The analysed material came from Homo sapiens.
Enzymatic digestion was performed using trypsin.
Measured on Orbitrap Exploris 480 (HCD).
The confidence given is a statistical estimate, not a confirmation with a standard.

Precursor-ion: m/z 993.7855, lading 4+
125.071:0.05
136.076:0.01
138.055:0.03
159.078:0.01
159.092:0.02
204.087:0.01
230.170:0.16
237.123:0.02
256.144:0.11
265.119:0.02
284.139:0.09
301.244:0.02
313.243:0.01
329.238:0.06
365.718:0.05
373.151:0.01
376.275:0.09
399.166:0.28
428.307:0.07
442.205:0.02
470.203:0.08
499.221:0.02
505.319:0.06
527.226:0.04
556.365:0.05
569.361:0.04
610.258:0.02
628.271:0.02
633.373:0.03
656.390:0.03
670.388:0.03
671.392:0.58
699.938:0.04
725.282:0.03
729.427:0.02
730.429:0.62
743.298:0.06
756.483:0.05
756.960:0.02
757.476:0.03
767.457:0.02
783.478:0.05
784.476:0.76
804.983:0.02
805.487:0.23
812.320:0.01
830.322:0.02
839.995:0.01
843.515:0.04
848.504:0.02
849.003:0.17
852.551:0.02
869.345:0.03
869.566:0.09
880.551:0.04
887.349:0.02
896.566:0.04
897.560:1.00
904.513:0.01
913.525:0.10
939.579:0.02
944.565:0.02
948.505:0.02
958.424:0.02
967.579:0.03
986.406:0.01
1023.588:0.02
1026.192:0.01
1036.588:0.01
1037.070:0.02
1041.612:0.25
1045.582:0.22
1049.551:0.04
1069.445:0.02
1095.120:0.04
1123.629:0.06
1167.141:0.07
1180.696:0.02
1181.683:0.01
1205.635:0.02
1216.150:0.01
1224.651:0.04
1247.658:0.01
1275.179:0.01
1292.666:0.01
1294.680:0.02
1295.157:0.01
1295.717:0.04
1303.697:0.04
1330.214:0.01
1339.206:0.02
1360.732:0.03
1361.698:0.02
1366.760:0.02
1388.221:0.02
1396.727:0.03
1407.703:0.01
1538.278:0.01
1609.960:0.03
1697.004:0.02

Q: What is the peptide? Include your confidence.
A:
#1 (+229.16)-VVQDLIPWDAGTDSGVTYESPNK(+229.16)PTIPQEK(+229.16) - high, 99%

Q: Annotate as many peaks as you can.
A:
376.275  y1
505.319  y2
633.373  y3
730.429  y4
365.718  y4++
843.515  y5
944.565  y6
1041.612  y7
699.938  y8++
756.960  y9++
1609.960  y10
805.487  y10++
1697.004  y11
849.003  y11++
913.525  y12++
1045.582  y14++
1095.120  y15++
1123.629  y16++
1167.141  y17++
1224.651  y18++
1275.179  y19++
1303.697  y20++
1339.206  y21++
1396.727  y22++
1538.278  y24++
329.238  b1
428.307  b2
556.365  b3
671.392  b4
784.476  b5
897.560  b6
1180.696  b8
1295.717  b9
1366.760  b10
839.995  y11-H2O++
904.513  y12-H2O++
1037.070  y14-NH3++
1216.150  y18-NH3++
1294.680  y20-H2O++
1330.214  y21-H2O++
767.457  b5-NH3
301.244  a1
756.483  a5
869.566  a6
159.078  internal GT
237.123  internal TY-CO
256.144  internal PW-CO
265.119  internal TY
284.139  internal PW
373.151  internal WDA
399.166  internal PWD
470.203  internal PWDA
527.226  internal PWDAG
569.361  internal PNK(+229.16)
628.271  internal PWDAGT
656.390  internal SPNK(+229.16)
880.551  internal PNK(+229.16)PTI
136.076  immonium Y
159.092  immonium W
230.170  cleaved tag

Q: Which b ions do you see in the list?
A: b1, b2, b3, b4, b5, b6, b8, b9 and b10.

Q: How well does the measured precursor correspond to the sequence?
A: Taking 993.7857 as the calculated m/z, the error equals -0.2 ppm.